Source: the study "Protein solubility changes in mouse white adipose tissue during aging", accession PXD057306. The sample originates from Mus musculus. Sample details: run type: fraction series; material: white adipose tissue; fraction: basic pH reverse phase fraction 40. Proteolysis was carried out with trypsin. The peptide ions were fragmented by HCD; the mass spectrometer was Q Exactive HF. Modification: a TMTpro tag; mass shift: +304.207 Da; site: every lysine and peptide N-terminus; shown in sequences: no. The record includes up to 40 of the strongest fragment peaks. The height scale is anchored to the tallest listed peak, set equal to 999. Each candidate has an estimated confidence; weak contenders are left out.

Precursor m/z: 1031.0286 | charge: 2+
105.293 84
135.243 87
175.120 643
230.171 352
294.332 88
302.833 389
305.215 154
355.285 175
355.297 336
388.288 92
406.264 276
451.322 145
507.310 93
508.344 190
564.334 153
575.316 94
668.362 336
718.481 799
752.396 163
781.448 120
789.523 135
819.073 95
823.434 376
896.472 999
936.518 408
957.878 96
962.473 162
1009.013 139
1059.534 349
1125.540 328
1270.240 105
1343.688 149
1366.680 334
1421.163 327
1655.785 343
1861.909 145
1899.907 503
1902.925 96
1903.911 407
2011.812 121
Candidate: TTGMGAIYGMAQATIDR, near certain, 99%
PTMs: only the fixed ones; Calculated mass: 2060.0355 Da; Error: +3.4 ppm; Backbone bonds with an ion: 10 of 16; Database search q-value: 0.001; Protein match: Sphingosine-1-phosphate lyase 1 (Sgpl1, Q8R0X7); Protein positions: 519-535; Measured neutral mass: 2060.043 Da
Peak annotations: 175.12 = y1, 305.22 = whole tag, 406.26 = b1, 507.31 = b2, 564.33 = b3, 575.32 = y5, 752.40 = b5, 823.43 = b6, 936.52 = b7, 962.47 = y9, 1125.54 = y10, 1366.68 = y13, 1655.79 = y16